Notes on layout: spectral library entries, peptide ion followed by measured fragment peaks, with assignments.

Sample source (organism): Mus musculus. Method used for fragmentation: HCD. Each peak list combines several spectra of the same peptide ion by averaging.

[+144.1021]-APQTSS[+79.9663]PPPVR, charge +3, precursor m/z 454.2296
1. 111.056|0.03
2. 126.055|0.02
3. 139.087|0.11
4. 143.106|0.09
5. 145.109|0.11 = tag ion
6. 158.092|0.03 = y1-NH3
7. 167.081|0.12
8. 169.133|0.06 = internal PV-CO
9. 175.119|0.28 = y1
10. 180.113|0.04
11. 188.151|0.15 = a1
12. 197.128|0.04 = internal PV
13. 198.124|0.03 = internal PQ-CO
14. 207.135|0.08
15. 208.108|0.66
16. 216.146|0.36 = b1
17. 221.133|0.04
18. 226.118|0.14 = internal PQ
19. 234.650|0.10 = y4^2
20. 236.103|0.07
21. 240.063|0.02
22. 240.140|0.09
23. 240.648|0.03
24. 248.654|0.03
25. 264.135|0.06
26. 283.141|0.03
27. 283.176|0.07 = y5^2
28. 289.170|0.02
29. 294.183|0.02 = internal PPV
30. 309.155|0.12 = internal PQT-H2O
31. 311.207|0.05
32. 312.192|0.04
33. 317.688|0.05 = y6-H3PO4^2
34. 327.166|0.05 = internal PQT
35. 330.225|0.23
36. 335.675|0.04
37. 344.683|0.03
38. 352.199|0.03
39. 353.193|0.04
40. 353.231|0.02 = y3-H2O
41. 354.213|0.06 = y3-NH3
42. 357.690|0.03
43. 366.201|0.09
44. 366.696|0.09
45. 371.240|0.38 = y3
46. 375.206|0.22
47. 401.213|0.03
48. 408.260|0.07
49. 413.262|0.09 = a3
50. 441.258|0.37 = b3
51. 450.282|0.05 = y4-H2O
52. 451.267|0.12 = y4-NH3
53. 468.293|1.00 = y4
54. 470.293|0.03
55. 498.277|0.06
56. 524.294|0.15 = b4-H2O
57. 525.288|0.04 = b4-H2O+i
58. 542.304|0.09 = b4
59. 544.290|0.04
60. 565.346|0.12 = y5
61. 634.365|0.03 = y6-H3PO4
62. 686.359|0.02
63. 703.387|0.33
64. 804.435|0.02
Match confidence: 95%

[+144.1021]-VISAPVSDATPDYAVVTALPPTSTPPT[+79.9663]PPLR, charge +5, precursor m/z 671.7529
1. 136.075|0.12 = imm Y
2. 145.110|0.05 = tag ion
3. 171.112|0.05 = internal AV
4. 173.092|0.08 = internal AT
5. 175.118|0.05 = y1
6. 183.112|0.05
7. 195.112|0.06 = internal PP
8. 199.107|0.05 = internal TP
9. 203.066|0.07 = internal SD
10. 213.086|0.16 = internal PD
11. 244.178|0.09 = b1
12. 254.149|0.07
13. 274.102|0.05 = internal SDA
14. 278.149|0.08 = internal PPT-H2O
15. 296.159|0.13 = internal PPT
16. 306.695|0.32
17. 348.155|0.05
18. 356.229|0.10
19. 357.262|0.13 = b2
20. 365.181|0.09
21. 376.149|0.13 = internal PDY
22. 380.228|0.06 = y7-H3PO4^2
23. 381.176|0.05
24. 385.252|0.05 = y3
25. 399.186|0.07 = internal PVSD
26. 414.897|0.04
27. 426.283|0.11 = b3-H2O
28. 429.217|0.27 = y7^2
29. 444.293|0.11 = b3
30. 447.185|0.16 = internal PDYA
31. 448.212|0.05
32. 457.257|0.04
33. 466.228|0.13
34. 482.307|1.00 = y4
35. 484.238|0.11 = internal PPTST
36. 492.777|0.05
37. 497.320|0.45 = b4-H2O
38. 515.331|0.79 = b4
39. 518.260|0.05
40. 543.300|0.09
41. 546.254|0.14 = internal PDYAV
42. 565.345|0.10 = y5-H3PO4
43. 621.843|0.23 = y12-H3PO4^2
44. 640.334|0.06
45. 645.315|0.06 = y5-H2O
46. 652.821|0.05
47. 661.827|0.04 = y12-H2O^2
48. 662.405|0.15 = y6-H3PO4
49. 700.325|0.05
50. 711.451|0.15 = b6
51. 715.424|0.05
52. 721.866|0.05
53. 728.361|0.04
54. 757.383|0.14
55. 759.449|0.14 = y7-H3PO4
56. 761.374|0.17
57. 799.387|0.05
58. 806.918|0.05
59. 857.425|0.22 = y7
60. 913.507|0.11 = b8
61. 984.549|0.05 = b9
62. 1067.585|0.05 = b10-H2O
63. 1085.595|0.10 = b10
64. 1145.626|0.05 = y11-H3PO4
Match confidence: 99%